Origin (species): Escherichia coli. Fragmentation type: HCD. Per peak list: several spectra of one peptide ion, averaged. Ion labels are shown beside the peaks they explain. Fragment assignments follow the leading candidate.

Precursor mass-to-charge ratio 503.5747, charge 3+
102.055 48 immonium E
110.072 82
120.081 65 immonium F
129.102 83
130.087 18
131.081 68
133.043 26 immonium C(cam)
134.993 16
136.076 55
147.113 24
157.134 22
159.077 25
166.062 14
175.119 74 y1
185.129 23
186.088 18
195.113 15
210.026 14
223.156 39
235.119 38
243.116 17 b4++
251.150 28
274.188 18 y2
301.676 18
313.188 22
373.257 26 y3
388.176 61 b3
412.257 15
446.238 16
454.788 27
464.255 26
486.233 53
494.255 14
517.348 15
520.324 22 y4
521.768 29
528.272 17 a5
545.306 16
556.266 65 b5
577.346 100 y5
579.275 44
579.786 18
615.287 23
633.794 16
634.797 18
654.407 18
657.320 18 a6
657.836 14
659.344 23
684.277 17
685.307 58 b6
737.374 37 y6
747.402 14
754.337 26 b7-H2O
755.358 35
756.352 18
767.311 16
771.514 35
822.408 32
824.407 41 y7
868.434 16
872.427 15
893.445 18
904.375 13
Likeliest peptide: RC(cam)APAESC(cam)GFVVR
Match confidence: 99%
Next best: none close
PTMs: carbamidomethylation on C2 and carbamidomethylation on C8
Formula: C62H101N21O19S2
Calculated monoisotopic mass: 1507.7024 Da
Cleavages seen: 10 of 12
Order taken from the database: R1-A3